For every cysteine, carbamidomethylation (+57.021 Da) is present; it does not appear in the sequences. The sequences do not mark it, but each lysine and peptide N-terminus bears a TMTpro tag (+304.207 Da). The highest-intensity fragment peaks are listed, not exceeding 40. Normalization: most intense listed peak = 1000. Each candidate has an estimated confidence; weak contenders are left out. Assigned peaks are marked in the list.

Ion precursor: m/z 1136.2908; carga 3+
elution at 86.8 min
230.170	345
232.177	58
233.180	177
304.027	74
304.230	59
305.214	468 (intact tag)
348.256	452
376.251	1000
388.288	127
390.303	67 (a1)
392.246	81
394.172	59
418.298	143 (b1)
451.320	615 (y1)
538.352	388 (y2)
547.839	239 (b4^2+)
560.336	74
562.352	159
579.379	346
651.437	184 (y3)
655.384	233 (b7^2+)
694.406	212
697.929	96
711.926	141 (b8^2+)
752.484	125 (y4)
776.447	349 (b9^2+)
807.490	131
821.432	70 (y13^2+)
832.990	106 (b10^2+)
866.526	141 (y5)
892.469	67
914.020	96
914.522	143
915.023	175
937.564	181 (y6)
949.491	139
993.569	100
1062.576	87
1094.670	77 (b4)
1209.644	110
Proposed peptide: IKEDGTGIELTGTGSCEIANTLSK (confidence 99%)
PTMs: only the fixed ones
Molecular formula: C127[13C]21H251N31[15N]6O50S
Monoisotopic mass: 3405.8483 Da
Mass error: +0.7 ppm
Matched intensity: 45%
Bonds covered: 13 of 23
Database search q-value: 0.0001
Residues whose order the peaks leave open: K2-D4, G5-G7, G12-I18

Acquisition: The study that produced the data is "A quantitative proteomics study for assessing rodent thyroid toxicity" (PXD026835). The sample was taken from Rattus norvegicus. Recorded for this sample: strain: Wistar (RjHan:WI), male; material: liver; fraction: 2. Digested with trypsin. Fragmentation by HCD; spectra measured on Q Exactive HF.